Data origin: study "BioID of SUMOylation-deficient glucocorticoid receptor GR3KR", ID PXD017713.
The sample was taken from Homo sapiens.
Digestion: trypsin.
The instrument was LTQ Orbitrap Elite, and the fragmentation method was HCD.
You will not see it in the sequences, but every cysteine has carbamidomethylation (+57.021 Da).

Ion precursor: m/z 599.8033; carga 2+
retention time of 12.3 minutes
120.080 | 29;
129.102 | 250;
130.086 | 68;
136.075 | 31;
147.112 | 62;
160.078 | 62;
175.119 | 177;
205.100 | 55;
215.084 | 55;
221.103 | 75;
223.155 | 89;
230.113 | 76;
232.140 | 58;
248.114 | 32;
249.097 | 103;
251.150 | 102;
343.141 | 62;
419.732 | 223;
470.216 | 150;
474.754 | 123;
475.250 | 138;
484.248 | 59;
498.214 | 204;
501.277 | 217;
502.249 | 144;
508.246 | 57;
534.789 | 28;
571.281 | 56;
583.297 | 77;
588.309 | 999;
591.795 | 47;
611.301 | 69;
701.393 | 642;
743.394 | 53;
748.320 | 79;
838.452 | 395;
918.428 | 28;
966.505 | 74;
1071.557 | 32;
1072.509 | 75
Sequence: MTQHISPTQR
Certainty: 99%
Modifications: none | Formula: C49H83N17O16S | Calculated mass: 1197.5924 Da | Precursor mass error: -0.3 ppm | Explained intensity: 74% | Cleavages seen: 6 of 9 | Source protein: Acetyl-CoA carboxylase 1 (ACACA, Q13085) | Location: 2322-2331 | Protein's organism: Homo sapiens | Neutral mass: 1197.592 Da | Order not shown by the fragments: M1-T2, P7-Q9
Fragment assignments: 175.119 (y1), 501.277 (y4), 588.309 (y5), 701.393 (y6), 838.452 (y7), 419.732 (y7^2), 966.505 (y8), 498.214 (b4), 611.301 (b5), 484.248 (y4-17), 571.281 (y5-17), 474.754 (y8-18^2), 475.250 (y8-17^2), 215.084 (b2-18), 343.141 (b3-18), 205.100 (a2), 470.216 (a4), 223.155 (int HI-28), 230.113 (int TQ), 251.150 (int HI)